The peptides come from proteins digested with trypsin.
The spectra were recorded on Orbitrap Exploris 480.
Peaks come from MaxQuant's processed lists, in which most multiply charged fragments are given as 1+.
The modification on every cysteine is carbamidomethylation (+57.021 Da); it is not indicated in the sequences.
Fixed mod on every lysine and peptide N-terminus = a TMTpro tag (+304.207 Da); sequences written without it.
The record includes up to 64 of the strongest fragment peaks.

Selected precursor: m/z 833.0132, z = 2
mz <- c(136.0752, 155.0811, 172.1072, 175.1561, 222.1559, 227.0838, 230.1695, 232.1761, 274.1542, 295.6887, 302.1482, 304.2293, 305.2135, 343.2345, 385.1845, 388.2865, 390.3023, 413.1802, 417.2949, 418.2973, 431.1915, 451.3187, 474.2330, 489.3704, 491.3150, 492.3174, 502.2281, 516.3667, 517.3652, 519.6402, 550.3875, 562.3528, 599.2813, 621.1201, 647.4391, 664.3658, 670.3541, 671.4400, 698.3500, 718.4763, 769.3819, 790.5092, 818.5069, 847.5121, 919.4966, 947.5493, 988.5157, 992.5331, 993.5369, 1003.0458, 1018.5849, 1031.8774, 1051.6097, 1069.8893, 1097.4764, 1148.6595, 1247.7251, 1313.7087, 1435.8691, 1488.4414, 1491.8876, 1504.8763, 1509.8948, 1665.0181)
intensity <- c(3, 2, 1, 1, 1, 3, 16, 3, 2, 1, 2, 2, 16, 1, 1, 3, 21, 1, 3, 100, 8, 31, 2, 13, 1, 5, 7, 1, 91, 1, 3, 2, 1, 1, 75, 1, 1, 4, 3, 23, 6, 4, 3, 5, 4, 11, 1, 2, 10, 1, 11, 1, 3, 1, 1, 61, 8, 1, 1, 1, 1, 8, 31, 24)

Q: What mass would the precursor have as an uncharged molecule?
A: A neutral mass of 1664.012 Da follows from (m/z − 1.00728) × 2.

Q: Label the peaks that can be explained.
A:
- 451.3187: y1+
- 550.3875: y2+
- 647.4391: y3+
- 718.4763: y4+
- 847.5121: y5+
- 1051.6097: y7+
- 1148.6595: y8+
- 1247.7251: y9+
- 418.2973: b1+
- 517.3652: b2+
- 671.4400: b4+
- 818.5069: b5+
- 947.5493: b6+
- 1018.5849: b7+
- 390.3023: a1+
- 489.3704: a2+
- 790.5092: a5+
- 1665.0181: precursor+
- 155.0811: internal PG
- 302.1482: internal PGF
- 431.1915: internal PGFE
- 502.2281: internal PGFEA
- 599.2813: internal PGFEAP
- 305.2135: intact tag

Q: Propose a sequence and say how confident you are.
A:
* LVPGFEAPVK - confident, 99%

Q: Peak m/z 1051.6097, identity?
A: m/z 1051.6097 is labelled y7+, which refers to the last 7 residues (GFEAPVK), charge 1+.

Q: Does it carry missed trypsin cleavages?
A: Missed sites: 0.